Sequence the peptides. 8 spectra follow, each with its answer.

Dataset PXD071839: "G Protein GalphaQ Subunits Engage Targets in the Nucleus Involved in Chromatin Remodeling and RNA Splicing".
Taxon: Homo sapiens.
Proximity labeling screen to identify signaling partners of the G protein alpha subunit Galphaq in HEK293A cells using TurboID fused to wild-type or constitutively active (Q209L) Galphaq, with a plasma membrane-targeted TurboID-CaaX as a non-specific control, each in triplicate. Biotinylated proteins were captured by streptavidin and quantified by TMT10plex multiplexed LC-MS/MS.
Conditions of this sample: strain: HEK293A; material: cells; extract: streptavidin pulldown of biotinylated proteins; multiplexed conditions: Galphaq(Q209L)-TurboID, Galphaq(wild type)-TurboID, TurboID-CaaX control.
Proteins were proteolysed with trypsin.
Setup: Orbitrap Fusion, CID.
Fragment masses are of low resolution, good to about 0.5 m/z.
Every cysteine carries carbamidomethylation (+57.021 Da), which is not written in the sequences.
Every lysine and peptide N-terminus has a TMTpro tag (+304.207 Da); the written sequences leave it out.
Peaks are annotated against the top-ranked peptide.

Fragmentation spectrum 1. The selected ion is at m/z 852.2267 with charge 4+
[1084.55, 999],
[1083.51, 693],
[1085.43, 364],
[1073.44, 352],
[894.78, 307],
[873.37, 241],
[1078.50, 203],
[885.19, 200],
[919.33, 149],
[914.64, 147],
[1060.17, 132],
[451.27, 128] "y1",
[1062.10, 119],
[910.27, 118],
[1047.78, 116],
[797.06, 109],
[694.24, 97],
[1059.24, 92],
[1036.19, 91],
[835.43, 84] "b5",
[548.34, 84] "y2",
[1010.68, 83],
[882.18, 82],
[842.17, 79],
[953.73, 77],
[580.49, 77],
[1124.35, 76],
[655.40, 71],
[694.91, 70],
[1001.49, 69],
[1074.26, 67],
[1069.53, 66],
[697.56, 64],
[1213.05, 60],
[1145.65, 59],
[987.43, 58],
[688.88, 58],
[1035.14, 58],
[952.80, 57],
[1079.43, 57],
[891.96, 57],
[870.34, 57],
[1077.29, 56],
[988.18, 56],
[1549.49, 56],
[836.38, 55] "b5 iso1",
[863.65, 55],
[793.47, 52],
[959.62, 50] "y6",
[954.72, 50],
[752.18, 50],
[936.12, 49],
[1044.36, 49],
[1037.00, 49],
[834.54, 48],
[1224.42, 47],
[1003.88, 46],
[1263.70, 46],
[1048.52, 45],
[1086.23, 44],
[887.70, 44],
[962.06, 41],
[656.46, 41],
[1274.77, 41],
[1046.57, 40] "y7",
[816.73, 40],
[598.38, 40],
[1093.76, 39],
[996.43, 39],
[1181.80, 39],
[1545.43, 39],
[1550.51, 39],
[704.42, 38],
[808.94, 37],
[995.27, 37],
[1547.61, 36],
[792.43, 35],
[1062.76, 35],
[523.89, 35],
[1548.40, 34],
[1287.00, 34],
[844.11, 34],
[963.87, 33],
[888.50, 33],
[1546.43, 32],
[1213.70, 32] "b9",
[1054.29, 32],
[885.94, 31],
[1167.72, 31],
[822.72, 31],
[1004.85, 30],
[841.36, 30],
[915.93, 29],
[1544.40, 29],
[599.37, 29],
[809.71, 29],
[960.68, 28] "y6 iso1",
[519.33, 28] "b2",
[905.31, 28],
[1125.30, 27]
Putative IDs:
- TIANMFGSSEKETIELSPTGRPK (high, 90%)
Modified residues: only the fixed ones
Elemental formula: C131[13C]21H252N32[15N]6O46S
Precursor mass error: -0.5 ppm
Protein's organism: Homo sapiens
Neutral mass: 3404.878 Da

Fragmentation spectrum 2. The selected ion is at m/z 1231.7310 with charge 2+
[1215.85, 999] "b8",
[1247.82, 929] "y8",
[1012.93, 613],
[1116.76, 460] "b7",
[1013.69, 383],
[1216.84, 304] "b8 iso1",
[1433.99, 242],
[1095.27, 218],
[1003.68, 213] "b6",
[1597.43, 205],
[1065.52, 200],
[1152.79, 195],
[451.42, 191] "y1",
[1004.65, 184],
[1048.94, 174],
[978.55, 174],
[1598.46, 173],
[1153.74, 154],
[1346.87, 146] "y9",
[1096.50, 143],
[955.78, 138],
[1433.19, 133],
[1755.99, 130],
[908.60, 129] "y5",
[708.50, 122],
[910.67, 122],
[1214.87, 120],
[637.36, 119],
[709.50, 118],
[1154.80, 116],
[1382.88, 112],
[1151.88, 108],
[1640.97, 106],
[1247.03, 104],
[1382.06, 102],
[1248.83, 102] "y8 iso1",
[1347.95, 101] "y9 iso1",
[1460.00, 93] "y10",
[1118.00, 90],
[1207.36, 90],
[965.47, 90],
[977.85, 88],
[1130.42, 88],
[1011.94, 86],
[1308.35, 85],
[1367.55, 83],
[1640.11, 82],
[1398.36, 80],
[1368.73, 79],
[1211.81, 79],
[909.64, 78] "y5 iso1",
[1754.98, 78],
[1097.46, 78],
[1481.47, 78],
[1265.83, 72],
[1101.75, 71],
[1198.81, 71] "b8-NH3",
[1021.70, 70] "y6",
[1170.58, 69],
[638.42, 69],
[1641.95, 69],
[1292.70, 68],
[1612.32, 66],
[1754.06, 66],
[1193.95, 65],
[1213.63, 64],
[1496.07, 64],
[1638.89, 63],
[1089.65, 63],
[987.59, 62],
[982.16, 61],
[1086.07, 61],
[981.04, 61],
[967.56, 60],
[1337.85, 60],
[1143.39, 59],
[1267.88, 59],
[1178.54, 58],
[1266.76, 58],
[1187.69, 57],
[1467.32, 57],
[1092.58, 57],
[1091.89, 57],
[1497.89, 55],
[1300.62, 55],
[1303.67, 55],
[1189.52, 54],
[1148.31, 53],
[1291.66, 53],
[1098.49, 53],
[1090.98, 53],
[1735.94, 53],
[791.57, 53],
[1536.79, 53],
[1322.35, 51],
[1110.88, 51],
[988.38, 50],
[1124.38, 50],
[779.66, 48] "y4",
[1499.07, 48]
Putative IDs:
- LLSQQELVPELENTIK (high, 90%)
Modified residues: only the fixed ones
Elemental formula: C98[13C]14H190N22[15N]4O34
Precursor mass error: +7.5 ppm
Protein's organism: Homo sapiens
Neutral mass: 2461.447 Da

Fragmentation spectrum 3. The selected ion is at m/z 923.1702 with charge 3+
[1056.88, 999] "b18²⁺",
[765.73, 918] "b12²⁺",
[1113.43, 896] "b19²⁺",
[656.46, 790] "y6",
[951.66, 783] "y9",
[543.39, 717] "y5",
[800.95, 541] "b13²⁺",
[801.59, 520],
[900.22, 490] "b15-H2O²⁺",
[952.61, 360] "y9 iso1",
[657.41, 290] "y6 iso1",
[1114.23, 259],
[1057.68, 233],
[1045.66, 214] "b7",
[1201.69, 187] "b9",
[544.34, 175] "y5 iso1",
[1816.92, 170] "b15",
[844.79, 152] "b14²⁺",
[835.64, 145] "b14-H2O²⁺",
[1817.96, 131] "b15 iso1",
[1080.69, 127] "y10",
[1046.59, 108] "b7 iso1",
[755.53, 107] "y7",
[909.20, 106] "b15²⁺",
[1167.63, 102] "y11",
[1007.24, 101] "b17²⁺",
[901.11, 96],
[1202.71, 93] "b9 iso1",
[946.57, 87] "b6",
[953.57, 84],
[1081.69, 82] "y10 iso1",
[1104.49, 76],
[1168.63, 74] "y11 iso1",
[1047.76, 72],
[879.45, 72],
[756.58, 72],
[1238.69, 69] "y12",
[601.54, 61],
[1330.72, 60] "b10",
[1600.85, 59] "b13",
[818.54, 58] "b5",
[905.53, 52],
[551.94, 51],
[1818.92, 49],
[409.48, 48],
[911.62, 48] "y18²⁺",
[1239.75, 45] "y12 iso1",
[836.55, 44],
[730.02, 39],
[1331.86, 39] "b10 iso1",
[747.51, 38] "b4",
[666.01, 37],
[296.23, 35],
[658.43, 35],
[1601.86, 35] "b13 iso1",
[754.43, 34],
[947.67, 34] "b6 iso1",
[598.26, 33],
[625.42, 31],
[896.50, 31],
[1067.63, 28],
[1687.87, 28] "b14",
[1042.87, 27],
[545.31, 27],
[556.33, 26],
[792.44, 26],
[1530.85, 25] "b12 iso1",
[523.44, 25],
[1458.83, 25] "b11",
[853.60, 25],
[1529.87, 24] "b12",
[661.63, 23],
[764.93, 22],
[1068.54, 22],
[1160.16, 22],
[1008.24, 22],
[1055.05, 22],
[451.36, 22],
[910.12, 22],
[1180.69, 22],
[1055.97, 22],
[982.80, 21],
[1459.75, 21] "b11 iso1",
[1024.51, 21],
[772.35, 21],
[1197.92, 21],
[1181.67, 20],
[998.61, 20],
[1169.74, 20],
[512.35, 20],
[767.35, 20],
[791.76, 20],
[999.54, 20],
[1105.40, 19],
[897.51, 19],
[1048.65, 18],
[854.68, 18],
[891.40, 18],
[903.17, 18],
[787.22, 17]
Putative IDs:
- AELEAQVGVEQAASEPVVLPAEAR (very high, 99%)
Modified residues: only the fixed ones
Elemental formula: C114[13C]7H200N30[15N]2O41
Precursor mass error: +5.9 ppm
Protein's organism: Homo sapiens
Neutral mass: 2766.489 Da

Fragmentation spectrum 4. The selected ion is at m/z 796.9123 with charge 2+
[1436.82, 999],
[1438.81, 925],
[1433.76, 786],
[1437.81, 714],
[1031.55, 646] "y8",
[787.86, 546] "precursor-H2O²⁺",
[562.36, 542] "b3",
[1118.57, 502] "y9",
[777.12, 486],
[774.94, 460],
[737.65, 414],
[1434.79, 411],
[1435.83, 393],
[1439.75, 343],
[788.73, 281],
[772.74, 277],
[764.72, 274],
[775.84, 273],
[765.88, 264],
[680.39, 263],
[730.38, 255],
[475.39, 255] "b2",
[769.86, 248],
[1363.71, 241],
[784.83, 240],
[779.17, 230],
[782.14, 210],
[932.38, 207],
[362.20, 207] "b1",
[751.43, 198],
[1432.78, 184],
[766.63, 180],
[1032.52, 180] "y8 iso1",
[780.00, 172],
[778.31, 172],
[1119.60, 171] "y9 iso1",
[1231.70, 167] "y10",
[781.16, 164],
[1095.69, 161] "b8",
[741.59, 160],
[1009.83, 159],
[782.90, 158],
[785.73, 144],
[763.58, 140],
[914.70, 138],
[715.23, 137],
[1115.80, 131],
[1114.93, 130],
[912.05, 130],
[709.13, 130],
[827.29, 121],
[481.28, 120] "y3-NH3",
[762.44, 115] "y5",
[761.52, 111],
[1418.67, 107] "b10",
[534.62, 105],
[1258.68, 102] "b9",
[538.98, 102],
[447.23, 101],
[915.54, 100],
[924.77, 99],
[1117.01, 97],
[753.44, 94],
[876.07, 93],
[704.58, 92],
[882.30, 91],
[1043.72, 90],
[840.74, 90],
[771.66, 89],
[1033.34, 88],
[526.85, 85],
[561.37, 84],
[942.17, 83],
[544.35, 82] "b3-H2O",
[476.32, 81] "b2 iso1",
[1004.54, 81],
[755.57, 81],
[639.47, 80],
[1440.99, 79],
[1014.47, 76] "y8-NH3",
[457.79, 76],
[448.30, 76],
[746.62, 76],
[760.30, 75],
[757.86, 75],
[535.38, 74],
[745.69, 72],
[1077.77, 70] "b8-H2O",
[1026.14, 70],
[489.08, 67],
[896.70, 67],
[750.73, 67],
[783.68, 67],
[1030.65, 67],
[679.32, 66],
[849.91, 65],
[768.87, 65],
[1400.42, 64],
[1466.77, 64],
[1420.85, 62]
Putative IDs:
- GLSPATTYYCR (very high, 99%)
Modified residues: only the fixed ones
Elemental formula: C64[13C]7H110N16[15N]2O21S
Precursor mass error: +7.0 ppm
Protein's organism: Homo sapiens
Neutral mass: 1591.810 Da

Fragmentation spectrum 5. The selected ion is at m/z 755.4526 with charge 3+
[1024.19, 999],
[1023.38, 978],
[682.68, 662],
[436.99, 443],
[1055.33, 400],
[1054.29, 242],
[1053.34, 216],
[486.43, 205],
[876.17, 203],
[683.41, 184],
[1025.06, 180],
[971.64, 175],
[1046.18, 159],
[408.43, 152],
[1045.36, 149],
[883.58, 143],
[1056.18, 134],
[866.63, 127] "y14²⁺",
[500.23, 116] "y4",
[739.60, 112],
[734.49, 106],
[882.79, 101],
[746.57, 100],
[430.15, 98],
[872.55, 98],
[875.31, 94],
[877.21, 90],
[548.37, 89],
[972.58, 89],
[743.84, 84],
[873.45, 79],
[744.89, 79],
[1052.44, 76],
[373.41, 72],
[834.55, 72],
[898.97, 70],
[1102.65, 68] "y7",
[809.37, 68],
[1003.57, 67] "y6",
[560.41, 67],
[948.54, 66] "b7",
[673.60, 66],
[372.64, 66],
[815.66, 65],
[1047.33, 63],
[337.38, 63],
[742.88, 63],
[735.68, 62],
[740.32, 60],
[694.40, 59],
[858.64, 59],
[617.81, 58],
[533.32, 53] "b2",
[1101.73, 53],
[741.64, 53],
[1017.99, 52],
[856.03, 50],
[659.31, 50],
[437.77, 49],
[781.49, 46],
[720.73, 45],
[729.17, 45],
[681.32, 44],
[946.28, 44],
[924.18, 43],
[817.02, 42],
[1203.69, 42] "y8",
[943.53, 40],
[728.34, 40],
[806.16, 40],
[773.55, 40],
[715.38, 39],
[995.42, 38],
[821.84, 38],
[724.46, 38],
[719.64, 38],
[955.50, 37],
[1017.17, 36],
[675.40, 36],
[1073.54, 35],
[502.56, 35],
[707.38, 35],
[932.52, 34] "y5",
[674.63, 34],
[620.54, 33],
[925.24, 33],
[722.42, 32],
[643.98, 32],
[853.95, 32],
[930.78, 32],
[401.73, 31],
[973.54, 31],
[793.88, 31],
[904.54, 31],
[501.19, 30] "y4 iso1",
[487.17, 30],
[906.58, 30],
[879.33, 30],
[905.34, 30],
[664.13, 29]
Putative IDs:
- IDSVTGAITVAKPLDR (high, 90%)
Modified residues: only the fixed ones
Elemental formula: C88[13C]14H176N22[15N]4O30
Precursor mass error: -1.6 ppm
Protein's organism: Homo sapiens
Neutral mass: 2263.336 Da

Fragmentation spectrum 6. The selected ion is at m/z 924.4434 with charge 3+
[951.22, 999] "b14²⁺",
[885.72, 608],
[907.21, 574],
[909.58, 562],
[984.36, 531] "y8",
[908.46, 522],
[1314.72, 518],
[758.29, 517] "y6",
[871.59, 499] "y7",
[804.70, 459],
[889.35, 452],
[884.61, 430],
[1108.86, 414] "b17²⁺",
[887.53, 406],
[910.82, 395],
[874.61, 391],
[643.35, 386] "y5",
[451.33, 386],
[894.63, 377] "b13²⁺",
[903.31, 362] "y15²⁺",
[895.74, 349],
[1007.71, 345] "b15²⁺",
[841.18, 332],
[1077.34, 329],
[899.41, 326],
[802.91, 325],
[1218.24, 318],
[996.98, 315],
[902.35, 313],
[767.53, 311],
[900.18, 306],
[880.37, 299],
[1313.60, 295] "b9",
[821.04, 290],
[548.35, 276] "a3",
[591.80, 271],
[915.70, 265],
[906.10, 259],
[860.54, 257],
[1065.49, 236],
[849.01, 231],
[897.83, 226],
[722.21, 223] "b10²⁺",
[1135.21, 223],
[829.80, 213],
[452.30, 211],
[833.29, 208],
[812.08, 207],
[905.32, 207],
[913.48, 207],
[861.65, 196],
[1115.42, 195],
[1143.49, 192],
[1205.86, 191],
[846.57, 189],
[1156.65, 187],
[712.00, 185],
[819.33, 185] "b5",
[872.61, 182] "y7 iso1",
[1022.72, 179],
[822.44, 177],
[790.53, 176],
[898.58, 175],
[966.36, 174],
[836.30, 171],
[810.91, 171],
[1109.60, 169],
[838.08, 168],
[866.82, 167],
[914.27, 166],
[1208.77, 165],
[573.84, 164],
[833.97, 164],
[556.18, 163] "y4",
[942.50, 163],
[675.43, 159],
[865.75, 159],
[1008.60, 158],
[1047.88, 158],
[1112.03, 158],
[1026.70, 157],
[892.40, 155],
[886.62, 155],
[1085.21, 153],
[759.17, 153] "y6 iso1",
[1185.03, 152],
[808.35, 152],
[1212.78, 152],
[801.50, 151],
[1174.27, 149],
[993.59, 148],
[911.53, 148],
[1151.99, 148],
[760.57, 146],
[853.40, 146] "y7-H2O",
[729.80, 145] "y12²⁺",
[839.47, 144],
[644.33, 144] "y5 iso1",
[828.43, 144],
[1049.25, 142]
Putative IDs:
- SPSQDFSFIEDTEILDSAM[+15.9949]YR (high, 90%)
Modified residues: oxidation on M19
Elemental formula: C115[13C]7H184N26[15N]2O43S
Precursor mass error: +4.2 ppm
Protein's organism: Homo sapiens
Neutral mass: 2770.308 Da

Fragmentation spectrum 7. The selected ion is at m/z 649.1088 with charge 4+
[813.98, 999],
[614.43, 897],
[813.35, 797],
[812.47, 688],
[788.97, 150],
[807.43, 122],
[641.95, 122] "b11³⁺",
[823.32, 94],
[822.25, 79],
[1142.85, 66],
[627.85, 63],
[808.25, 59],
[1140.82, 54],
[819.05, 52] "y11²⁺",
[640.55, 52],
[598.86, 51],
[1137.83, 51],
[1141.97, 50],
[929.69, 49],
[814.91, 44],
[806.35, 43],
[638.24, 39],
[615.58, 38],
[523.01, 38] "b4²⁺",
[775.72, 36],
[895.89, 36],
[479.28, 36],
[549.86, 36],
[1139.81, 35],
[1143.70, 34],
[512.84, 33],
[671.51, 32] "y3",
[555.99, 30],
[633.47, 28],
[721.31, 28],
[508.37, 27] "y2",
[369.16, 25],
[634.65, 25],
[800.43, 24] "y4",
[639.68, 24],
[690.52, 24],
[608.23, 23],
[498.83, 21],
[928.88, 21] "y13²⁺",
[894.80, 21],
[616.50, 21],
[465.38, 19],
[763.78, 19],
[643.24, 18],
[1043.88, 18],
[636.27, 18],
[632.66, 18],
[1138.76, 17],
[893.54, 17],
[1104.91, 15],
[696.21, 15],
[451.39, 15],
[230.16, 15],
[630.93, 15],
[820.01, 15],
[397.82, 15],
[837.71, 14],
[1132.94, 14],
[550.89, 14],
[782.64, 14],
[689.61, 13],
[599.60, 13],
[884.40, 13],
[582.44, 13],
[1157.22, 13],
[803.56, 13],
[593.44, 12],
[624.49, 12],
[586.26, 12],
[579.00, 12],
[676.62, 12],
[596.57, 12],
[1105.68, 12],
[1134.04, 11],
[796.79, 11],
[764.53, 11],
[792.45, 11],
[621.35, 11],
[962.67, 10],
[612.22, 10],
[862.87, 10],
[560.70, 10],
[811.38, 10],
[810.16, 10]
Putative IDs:
- KGYSPTHREEEYGK (high, 90%)
Modified residues: only the fixed ones
Elemental formula: C97[13C]21H184N24[15N]6O34
Precursor mass error: -2.2 ppm
Protein's organism: Homo sapiens
Neutral mass: 2592.406 Da

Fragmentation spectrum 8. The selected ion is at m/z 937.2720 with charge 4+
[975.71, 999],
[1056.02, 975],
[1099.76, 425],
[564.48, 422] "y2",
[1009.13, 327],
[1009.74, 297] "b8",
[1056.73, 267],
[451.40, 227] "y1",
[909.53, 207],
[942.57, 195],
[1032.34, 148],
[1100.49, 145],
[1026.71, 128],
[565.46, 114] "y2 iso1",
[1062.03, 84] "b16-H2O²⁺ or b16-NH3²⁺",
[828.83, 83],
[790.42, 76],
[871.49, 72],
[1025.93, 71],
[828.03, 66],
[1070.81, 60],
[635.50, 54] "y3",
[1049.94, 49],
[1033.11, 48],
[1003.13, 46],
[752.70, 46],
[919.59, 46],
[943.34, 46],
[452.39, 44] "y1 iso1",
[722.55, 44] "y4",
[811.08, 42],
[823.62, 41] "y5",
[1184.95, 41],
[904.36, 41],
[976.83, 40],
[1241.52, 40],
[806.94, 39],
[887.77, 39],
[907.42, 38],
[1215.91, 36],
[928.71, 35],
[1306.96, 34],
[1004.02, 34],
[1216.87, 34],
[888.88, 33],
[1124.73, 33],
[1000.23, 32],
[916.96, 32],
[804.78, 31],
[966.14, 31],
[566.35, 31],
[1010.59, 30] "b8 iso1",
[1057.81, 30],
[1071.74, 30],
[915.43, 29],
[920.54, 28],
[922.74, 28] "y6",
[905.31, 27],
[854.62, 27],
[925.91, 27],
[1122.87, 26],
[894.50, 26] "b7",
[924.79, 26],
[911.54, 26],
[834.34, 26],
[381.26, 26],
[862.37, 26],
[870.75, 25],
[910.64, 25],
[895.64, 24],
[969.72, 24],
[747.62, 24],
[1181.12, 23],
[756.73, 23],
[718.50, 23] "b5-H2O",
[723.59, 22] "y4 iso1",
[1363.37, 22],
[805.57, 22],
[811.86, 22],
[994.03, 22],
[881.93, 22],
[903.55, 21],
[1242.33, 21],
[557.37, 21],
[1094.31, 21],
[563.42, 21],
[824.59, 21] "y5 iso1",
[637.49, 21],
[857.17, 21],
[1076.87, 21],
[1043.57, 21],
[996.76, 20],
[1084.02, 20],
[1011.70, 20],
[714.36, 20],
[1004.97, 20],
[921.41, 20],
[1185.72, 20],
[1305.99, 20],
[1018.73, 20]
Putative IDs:
- GSSLSGTDDGAQEVVKDILEDVVTSAIK (very high, 99%)
Modified residues: only the fixed ones
Elemental formula: C143[13C]21H276N34[15N]6O57
Precursor mass error: +3.6 ppm
Protein's organism: Homo sapiens
Neutral mass: 3745.059 Da